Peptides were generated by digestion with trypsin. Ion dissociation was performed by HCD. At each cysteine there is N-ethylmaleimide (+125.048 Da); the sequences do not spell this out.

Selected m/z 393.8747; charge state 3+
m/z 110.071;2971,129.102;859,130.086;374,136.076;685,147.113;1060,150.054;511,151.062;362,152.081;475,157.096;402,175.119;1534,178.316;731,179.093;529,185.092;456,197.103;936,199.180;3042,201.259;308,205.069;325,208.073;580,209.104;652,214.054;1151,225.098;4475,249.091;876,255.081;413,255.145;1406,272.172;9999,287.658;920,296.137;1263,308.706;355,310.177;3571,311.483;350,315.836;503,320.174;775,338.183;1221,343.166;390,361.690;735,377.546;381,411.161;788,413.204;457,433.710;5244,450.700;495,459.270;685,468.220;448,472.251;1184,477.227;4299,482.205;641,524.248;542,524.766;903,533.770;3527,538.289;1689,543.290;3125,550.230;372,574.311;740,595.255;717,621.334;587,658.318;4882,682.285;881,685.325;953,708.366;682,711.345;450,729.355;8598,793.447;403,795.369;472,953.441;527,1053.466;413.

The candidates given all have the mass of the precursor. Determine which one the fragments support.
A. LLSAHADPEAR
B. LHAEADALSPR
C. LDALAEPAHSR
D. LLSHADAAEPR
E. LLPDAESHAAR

D
Ion matches (b and y): 9 for A, 3 for B, 2 for C, 11 for D and 4 for E.

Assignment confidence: high
Peaks accounted for: immonium H at 110.071 | y1 at 175.119 | SH-28 internal at 197.103 | a2 at 199.180 | HA internal at 209.104 | SH internal at 225.098 | y2-17 at 255.145 | y2 at 272.172 | SHA internal at 296.137 | LSH-18 internal at 320.174 | LSH internal at 338.183 | SHAD internal at 411.161 | y8^2 at 433.710 | y9-18^2 at 468.220 | y4 at 472.251 | y9^2 at 477.227 | y10-18^2 at 524.766 | y10^2 at 533.770 | y5 at 543.290 | y6 at 658.318 | b7 at 708.366 | y7-18 at 711.345 | y7 at 729.355 | y9 at 953.441